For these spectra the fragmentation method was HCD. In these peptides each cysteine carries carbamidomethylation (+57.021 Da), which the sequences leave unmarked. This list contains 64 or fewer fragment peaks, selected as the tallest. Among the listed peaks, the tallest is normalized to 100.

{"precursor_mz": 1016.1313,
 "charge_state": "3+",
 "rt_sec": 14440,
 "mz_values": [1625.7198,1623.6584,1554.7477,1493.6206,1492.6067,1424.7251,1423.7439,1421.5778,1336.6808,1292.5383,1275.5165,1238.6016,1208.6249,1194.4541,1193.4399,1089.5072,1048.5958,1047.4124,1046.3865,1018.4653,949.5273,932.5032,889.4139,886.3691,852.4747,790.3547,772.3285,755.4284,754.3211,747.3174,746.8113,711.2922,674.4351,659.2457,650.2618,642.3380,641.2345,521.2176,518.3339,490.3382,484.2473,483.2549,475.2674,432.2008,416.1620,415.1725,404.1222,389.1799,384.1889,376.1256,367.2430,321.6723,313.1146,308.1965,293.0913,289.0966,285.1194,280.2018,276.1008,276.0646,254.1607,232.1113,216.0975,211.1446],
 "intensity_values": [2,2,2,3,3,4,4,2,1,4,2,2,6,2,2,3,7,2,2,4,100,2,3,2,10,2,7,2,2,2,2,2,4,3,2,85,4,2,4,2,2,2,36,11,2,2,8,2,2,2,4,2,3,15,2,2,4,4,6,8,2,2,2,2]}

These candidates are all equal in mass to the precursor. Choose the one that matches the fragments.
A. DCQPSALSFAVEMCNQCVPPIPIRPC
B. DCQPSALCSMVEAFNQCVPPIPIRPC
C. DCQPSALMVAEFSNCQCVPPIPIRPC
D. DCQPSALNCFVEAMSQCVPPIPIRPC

D
Matched b and y fragment ions: 15 for A, 15 for B, 15 for C and 21 for D.

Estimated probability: 99%
Peak identities: PI internal at 211.14 | SQ internal at 216.10 | RP internal at 254.16 | b2 at 276.06 | y2 at 276.10 | CQ internal at 289.10 | PPI internal at 308.20 | y5++ at 321.67 | PIR internal at 367.24 | a3 at 376.13 | QPSA internal at 384.19 | b3 at 404.12 | y3-NH3 at 415.17 | y3 at 432.20 | y8++ at 475.27 | PSALN internal at 483.25 | PPIPI internal at 518.33 | NCFV internal at 521.22 | b6-H2O at 641.23 | y5 at 642.34 | b6 at 659.25 | PPIPIR internal at 674.44 | b7-H2O at 754.32 | y6 at 755.43 | b7 at 772.33 | y7 at 852.47 | b8 at 886.37 | y8-NH3 at 932.50 | y8 at 949.53 | y9 at 1048.60 | y10 at 1208.62 | b11-NH3 at 1275.52 | b11 at 1292.54 | y11 at 1336.68 | b12 at 1421.58 | b13 at 1492.61 | b13 iso1 at 1493.62 | y13 at 1554.75 | b14 at 1623.66